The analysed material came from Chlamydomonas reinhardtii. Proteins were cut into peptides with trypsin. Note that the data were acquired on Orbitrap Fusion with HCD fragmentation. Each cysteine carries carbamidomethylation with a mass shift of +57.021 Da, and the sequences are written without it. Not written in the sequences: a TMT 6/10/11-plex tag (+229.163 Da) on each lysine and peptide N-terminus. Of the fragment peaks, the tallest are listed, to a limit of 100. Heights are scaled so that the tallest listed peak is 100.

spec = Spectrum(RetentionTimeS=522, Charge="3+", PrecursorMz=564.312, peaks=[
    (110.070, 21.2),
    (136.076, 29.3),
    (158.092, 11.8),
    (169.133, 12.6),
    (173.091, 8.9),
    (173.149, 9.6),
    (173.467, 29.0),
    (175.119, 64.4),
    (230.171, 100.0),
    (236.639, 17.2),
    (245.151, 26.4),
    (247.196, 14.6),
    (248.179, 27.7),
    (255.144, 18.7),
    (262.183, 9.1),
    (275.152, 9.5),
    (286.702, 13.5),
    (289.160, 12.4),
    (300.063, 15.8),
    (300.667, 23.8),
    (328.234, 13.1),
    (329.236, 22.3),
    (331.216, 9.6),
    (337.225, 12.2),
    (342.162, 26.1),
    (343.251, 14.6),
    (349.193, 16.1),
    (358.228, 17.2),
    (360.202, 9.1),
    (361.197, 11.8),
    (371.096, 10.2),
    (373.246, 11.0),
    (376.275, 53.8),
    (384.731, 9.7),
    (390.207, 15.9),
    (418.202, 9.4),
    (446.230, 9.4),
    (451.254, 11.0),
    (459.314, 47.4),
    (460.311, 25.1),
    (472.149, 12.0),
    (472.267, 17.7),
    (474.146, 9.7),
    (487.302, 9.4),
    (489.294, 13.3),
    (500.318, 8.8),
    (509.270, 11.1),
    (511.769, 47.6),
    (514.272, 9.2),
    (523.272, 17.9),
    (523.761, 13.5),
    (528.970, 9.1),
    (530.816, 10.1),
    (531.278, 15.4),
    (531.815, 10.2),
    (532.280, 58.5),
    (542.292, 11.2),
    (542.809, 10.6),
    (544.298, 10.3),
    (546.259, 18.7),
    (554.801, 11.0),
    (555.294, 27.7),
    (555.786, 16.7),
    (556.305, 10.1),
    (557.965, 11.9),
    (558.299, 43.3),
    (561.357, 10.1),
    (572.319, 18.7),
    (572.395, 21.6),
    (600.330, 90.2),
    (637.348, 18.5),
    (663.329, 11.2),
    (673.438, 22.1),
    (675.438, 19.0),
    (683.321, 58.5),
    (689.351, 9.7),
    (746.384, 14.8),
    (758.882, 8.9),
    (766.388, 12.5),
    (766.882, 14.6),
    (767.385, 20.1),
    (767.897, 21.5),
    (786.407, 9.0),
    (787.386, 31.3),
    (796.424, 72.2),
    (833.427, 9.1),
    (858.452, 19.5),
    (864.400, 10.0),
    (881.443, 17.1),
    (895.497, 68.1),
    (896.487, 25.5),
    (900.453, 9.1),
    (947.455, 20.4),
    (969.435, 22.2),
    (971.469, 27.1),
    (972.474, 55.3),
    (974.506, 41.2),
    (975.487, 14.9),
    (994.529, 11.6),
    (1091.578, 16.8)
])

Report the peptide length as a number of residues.
Length: 12 residues.

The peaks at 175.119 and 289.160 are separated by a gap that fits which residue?
For a gap of 114.041, the match is asparagine (N), with residue mass 114.043.

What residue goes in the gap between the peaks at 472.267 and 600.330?
The separation is 128.063, consistent with glutamine (Q) at residue mass 128.059.

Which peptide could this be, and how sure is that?
NQQPVVIHQENR
Probability: 99%

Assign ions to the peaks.
110.070: immonium H, 158.092: y1-NH3, 175.119: y1, 230.171: cleaved tag, 289.160: y2, 342.162: y5++, 418.202: y3, 472.267: b2, 546.259: y4, 558.299: p-H2O+++, 600.330: b3, 637.348: b9++, 683.321: y5, 895.497: b6, 994.529: y8, 1091.578: y9

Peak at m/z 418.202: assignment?
At m/z 418.202: y3, corresponding to the last 3 residues (ENR), charge 1+.

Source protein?
Ion transport domain-containing protein (CHLRE_10g434600v5, A0A2K3DA34), residues 1817 to 1828.

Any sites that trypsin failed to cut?
Zero missed sites.

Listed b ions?
b2, b3, b6 and b9.